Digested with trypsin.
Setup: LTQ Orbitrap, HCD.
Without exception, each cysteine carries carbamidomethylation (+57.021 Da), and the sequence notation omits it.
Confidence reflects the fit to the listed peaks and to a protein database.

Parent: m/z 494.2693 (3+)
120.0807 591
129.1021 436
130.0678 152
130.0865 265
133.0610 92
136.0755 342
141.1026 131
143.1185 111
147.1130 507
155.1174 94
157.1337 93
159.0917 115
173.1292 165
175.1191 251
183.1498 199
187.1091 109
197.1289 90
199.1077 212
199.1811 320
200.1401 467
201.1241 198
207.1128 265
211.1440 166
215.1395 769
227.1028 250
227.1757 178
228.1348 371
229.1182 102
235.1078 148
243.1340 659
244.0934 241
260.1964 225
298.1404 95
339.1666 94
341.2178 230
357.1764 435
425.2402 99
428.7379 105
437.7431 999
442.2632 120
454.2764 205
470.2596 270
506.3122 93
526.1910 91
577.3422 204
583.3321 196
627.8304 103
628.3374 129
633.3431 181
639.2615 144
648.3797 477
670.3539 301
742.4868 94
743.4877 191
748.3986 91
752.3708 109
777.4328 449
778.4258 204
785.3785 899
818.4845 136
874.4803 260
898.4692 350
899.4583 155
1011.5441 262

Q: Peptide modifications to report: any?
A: No, nothing to report.

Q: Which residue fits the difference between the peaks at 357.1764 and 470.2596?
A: With a residue mass of 113.0841, leucine or isoleucine (L/I) matches the gap of 113.0832.

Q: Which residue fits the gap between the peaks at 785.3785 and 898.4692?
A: Peak-to-peak difference 113.0907; matches leucine or isoleucine (L/I), residue mass 113.0841.

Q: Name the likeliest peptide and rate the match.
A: LENLLIDSEGHIK - 0.90

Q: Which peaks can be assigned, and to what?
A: y(7) = 785.3785 | a(2) = 215.1395 | b(2) = 243.1340 | y(1) = 147.1130 | y(1)-H2O = 129.1021 | b(3) = 357.1764 | y(8) = 898.4692 | y(6) = 670.3539 | b(4) = 470.2596 | y(1)-NH3 = 130.0865 | y(9) = 1011.5441 | internal NLL = 341.2178 | y(2) = 260.1964 | y(4) = 454.2764 | a(4) = 442.2632 | b(3)-H2O = 339.1666

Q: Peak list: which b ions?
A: b2, b3 and b4.

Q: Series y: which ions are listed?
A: y1, y2, y4, y6, y7, y8 and y9.